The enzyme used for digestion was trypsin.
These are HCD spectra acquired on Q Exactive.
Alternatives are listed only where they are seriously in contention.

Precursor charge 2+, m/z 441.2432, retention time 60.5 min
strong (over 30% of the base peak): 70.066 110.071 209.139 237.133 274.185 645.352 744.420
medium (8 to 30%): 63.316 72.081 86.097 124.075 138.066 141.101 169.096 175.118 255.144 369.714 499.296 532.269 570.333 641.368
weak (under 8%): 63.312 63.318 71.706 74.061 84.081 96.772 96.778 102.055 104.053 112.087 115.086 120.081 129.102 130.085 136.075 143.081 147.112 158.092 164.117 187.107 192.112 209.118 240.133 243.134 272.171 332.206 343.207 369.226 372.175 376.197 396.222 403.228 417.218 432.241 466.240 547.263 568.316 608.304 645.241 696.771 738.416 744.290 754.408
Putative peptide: HVLEEVR
P(correct): 0.99
Alternative assignments: -
PTMs: none; Formula: C38H64N12O12; Calculated mass: 880.4767 Da; Error: -5.5 ppm; Bond coverage: 6 of 6; Precursor neutral mass: 880.472 Da; Order taken from the database: none
Assignments:
72.081  immonium V
86.097  immonium L/I
102.055  immonium E
110.071  immonium H
112.087  immonium R-17
158.092  y1-17
175.118  y1
209.139  a2
237.133  b2
240.133  b4^2+
243.134  int. LE
274.185  y2
332.206  b3-18
372.175  int. LEE
403.228  y3
432.241  precursor-18^2+
532.269  y4
608.304  b5
645.352  y5
744.420  y6